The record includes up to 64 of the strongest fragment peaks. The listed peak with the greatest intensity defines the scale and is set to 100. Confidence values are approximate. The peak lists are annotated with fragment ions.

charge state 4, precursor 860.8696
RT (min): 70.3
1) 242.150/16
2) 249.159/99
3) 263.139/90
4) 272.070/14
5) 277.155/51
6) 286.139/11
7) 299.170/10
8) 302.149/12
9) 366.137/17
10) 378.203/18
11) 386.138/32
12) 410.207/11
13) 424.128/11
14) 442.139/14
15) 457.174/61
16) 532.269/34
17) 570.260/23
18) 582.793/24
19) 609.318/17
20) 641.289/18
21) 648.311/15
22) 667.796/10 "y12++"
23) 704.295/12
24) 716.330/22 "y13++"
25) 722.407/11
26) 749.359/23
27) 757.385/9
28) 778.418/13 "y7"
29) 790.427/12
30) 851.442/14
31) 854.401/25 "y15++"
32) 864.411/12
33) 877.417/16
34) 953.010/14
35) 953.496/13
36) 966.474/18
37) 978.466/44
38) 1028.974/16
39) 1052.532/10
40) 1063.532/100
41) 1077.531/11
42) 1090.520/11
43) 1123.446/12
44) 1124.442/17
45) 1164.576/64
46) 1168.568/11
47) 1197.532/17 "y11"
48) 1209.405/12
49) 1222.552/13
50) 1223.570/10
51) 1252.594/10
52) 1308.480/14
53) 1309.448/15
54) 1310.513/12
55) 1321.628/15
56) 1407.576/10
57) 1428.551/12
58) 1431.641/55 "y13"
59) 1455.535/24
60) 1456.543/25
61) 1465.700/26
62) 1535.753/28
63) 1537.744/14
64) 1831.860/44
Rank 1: EVEC(+57.02)TTYSEIC(+57.02)TMEYIPHC(+57.02)GSDGIVYGNR
Assignment confidence: uncertain, 60%
Alternatives: none of these - uncertain, 40%
Neutral mass: 3439.449 Da

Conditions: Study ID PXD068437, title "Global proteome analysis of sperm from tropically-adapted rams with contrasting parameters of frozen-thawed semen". Sample organism: Ovis aries. Label-free shotgun proteomics of sperm from tropically adapted hair rams classified as high or low semen freezability based on the loss of post-thaw motility. Each ram contributed two pooled sperm samples, from odd- and even-numbered collection days, each run in technical duplicate. The aim was to find proteins linked to sperm cryotolerance. Sample conditions: strain: hair sheep. Proteolytic enzyme: trypsin. Analysis was carried out on Q Exactive Plus.